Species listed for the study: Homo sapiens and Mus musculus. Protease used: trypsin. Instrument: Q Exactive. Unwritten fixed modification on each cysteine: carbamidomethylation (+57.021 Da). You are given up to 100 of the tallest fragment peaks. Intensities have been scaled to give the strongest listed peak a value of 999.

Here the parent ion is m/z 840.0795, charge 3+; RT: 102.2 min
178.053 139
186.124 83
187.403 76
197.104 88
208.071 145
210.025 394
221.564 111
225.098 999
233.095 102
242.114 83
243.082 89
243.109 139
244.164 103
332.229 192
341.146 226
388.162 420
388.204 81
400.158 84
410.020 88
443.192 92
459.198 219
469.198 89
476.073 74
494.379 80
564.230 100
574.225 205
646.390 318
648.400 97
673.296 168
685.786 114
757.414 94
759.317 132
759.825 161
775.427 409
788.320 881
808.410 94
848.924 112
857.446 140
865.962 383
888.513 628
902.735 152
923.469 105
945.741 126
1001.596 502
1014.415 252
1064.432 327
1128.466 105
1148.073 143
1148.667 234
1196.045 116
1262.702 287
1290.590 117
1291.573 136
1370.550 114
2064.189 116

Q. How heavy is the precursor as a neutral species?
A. Multiplying (m/z − 1.00728) by 3 gives a neutral mass of 2517.217 Da.

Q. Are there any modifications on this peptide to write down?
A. No, there is none to report.

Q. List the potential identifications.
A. SHYADVDPENQNFLLESNLGKK
How sure: very strong

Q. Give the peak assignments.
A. int(GK) at 186.124; a(2) at 197.104; b(2) at 225.098; int(NQ) at 243.109; y(3) at 332.229; int(PEN) at 341.146; b(3) at 388.162; b(8) 2+ at 443.192; b(4) at 459.198; b(5) at 574.225; y(6) at 646.390; b(6) at 673.296; b(12) 2+ at 685.786; y(7)-H2O at 757.414; b(13) 2+ at 759.317; y(7) at 775.427; b(7) at 788.320; y(15)-NH3 2+ at 857.446; y(15) 2+ at 865.962; y(8) at 888.513; y(16) 2+ at 923.469; y(9) at 1001.596; b(9) at 1014.415; b(10) at 1128.466; y(10) at 1148.667; y(11) at 1262.702; b(12) at 1370.550

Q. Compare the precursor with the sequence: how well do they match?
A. Against the calculated m/z of 840.0785, the error is +1.2 ppm.